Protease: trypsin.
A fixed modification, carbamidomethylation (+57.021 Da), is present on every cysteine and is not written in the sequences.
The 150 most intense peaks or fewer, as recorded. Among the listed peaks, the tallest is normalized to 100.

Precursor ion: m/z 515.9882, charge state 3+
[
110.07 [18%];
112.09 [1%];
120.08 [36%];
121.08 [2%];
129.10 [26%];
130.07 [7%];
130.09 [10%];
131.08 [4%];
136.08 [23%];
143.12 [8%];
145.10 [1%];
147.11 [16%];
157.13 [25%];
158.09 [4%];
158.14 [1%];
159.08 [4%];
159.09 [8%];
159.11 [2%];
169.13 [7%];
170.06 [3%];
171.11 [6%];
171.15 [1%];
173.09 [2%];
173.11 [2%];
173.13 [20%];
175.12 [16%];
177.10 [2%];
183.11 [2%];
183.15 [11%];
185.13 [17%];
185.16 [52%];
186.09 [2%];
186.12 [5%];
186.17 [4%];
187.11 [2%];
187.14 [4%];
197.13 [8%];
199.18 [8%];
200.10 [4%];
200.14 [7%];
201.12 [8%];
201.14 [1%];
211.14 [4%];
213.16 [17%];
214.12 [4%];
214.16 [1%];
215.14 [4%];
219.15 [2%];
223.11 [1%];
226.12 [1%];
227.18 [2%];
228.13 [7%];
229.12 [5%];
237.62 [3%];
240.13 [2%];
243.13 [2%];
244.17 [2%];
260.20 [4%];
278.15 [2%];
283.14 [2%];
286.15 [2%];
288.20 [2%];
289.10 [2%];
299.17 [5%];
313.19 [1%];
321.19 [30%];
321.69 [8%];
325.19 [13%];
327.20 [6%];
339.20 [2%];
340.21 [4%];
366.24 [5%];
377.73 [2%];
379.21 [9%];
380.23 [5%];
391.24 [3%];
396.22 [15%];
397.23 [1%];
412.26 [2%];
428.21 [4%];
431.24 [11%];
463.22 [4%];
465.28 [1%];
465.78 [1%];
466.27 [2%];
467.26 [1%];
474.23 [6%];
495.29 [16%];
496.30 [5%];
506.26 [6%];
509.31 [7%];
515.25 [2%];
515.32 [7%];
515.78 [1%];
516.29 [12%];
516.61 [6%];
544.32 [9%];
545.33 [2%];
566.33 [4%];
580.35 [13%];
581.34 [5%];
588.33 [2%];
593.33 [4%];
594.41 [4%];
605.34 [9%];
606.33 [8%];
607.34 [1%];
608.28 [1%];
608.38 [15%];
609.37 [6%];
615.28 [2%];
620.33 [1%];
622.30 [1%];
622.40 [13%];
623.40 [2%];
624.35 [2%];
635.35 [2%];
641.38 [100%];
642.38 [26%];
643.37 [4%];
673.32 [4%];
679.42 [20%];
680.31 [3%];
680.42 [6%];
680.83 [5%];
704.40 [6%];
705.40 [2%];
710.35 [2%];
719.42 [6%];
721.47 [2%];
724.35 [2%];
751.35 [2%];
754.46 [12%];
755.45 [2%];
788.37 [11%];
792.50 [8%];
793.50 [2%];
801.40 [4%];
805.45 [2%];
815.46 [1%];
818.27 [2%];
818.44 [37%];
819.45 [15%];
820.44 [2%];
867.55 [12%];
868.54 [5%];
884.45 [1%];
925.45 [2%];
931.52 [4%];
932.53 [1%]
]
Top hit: IAPVQAVIIPIQQR
Posterior probability: 0.99
Modified residues: none; Calculated mass: 1544.9402 Da
Assigned peaks: 112.09 [Imm-R-NH3]; 157.13 [a2]; 158.09 [y1-NH3]; 158.14 [a2 13C]; 175.12 [y1]; 185.13 [b2]; 286.15 [y2-NH3]; 299.17 [int. VQA]; 321.19 [y5^2]; 321.69 [y5^2 13C]; 325.19 [int. PVQ]; 339.20 [int. PIQ]; 377.73 [y6^2]; 396.22 [int. APVQ]; 397.23 [int. APVQ 13C]; 412.26 [int. QAVI]; 431.24 [y3]; 467.26 [int. PIQQ]; 495.29 [int. PVQAV]; 496.30 [int. PVQAV 13C]; 509.31 [b5]; 544.32 [y4]; 545.33 [y4 13C]; 580.35 [b6]; 608.38 [int. PVQAVI]; 624.35 [y5-NH3]; 641.38 [y5]; 642.38 [y5 13C]; 679.42 [b7]; 680.42 [b7 13C]; 754.46 [y6]; 792.50 [b8]; 793.50 [b8 13C]; 867.55 [y7]